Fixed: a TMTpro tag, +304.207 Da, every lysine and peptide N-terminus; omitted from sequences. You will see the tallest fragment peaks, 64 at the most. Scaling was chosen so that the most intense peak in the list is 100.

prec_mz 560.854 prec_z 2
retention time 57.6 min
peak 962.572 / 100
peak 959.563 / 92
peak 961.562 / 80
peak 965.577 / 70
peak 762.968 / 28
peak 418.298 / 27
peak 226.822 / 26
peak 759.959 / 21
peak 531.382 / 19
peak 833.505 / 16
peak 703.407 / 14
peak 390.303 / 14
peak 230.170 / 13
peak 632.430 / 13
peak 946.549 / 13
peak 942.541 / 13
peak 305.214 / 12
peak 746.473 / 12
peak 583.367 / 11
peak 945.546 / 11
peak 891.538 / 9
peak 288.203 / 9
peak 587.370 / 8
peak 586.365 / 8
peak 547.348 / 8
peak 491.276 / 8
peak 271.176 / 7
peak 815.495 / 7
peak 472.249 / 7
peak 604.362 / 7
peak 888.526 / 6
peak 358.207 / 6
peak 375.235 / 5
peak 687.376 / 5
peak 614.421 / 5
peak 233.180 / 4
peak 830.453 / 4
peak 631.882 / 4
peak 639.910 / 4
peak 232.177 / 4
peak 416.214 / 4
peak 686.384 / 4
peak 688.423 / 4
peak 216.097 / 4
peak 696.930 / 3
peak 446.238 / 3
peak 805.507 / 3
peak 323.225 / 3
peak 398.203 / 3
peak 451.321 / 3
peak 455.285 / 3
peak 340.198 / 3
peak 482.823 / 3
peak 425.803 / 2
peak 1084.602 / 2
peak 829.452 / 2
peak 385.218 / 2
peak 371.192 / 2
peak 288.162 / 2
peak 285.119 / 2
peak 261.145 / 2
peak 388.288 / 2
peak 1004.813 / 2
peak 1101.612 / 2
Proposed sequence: IITNSLR (fairly confident)
Elemental formula: C43[13C]7H90N12[15N]2O14 | Theoretical neutral mass: 1119.6936 Da | Share of listed intensity explained: 23% | Bond coverage: 5 of 6 | Measured neutral mass: 1119.693 Da
Identified fragments: 418.298: b1 | 531.382: b2 | 833.505: b5 | 703.407: y6 | 390.303: a1 | 632.430: b3 | 305.214: tag ion | 746.473: b4 | 288.203: y2 | 271.176: y2-17 | 815.495: b5-18 | 472.249: y4-17 | 358.207: y3-17 | 375.235: y3 | 614.421: b3-18 | 416.214: int(ITNS) | 686.384: y6-17 | 805.507: a5

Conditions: Protease: trypsin. Run on Orbitrap Fusion Lumos.